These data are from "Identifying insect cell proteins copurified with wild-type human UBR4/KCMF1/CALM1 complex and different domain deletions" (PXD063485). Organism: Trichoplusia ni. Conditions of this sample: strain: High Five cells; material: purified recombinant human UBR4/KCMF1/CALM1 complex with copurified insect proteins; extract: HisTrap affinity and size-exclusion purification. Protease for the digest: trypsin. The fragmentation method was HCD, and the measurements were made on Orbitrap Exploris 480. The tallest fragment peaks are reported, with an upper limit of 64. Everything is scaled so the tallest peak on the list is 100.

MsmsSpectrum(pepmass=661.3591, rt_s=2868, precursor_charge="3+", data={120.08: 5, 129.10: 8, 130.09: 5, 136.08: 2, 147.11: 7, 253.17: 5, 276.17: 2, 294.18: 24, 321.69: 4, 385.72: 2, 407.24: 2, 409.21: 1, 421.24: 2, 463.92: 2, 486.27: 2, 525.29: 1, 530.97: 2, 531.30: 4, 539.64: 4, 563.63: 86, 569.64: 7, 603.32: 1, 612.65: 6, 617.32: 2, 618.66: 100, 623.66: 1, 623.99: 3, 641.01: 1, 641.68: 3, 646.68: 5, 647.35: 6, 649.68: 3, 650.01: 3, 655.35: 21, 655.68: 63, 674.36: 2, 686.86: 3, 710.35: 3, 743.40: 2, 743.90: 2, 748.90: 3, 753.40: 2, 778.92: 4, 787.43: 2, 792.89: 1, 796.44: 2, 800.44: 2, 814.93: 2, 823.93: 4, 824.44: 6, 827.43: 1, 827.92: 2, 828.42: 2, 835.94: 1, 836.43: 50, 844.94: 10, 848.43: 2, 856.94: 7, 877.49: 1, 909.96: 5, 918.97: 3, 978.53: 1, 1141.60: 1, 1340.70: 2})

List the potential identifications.
- LRSERGAAYTQRLADFK (prob. 0.99)

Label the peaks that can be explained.
120.08 = immonium F; 129.10 = y1-H2O; 130.09 = y1-NH3; 136.08 = immonium Y; 147.11 = y1; 253.17 = b2-NH3; 276.17 = y2-H2O; 294.18 = y2; 321.69 = b5++; 385.72 = b7++; 409.21 = y3; 421.24 = b8++; 486.27 = b4; 617.32 = b11++; 623.66 = y16+++; 623.99 = y16+++ M+1; 655.35 = precursor-H2O+++; 655.68 = precursor-NH3+++; 686.86 = b12-NH3++; 743.40 = b13-NH3++; 743.90 = b13-NH3++ M+1; 748.90 = y13++; 753.40 = b7-NH3; 778.92 = b14-NH3++; 787.43 = b14++; 824.44 = b8-NH3; 835.94 = b15-H2O++; 836.43 = b15-NH3++; 844.94 = b15++; 848.43 = y15-NH3++; 856.94 = y15++; 877.49 = y7; 909.96 = b16-NH3++; 978.53 = y8; 1141.60 = y9; 1340.70 = y12